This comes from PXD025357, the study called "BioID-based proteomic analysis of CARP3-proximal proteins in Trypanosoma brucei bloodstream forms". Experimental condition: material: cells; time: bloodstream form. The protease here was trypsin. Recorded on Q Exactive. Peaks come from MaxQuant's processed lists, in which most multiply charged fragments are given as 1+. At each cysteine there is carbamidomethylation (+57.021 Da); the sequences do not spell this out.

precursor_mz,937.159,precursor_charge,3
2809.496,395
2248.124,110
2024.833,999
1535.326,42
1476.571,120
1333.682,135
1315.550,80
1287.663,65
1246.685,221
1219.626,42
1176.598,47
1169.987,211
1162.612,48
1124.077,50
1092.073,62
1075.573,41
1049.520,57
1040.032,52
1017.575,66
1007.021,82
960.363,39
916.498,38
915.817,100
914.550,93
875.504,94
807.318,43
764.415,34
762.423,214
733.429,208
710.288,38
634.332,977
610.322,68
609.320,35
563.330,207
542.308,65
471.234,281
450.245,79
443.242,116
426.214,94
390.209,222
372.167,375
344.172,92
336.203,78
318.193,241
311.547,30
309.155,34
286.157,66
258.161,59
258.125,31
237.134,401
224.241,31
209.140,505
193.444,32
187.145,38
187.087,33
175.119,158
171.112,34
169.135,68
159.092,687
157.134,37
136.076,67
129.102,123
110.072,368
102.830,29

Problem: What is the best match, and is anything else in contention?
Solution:
1) HVVNIGIGGSDLGPVM[Oxidation]ATEALKPFSQR: very strong

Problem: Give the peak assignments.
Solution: 175.12 y1 | 390.21 y3 | 634.33 y5 | 762.42 y6 | 875.50 y7 | 1075.57 y9 | 1124.08 y22^2+ | 237.13 b2 | 336.20 b3 | 450.25 b4 | 563.33 b5 | 733.43 b7 | 1049.52 b11 | 1162.61 b12 | 1219.63 b13 | 610.32 b13^2+ | 286.16 y2-NH3 | 309.16 y5-NH3^2+ | 1092.07 y22-CH4SO^2+ | 318.19 b3-H2O | 916.50 b10-H2O | 209.14 a2 | 171.11 int(IG) | 110.07 imm. H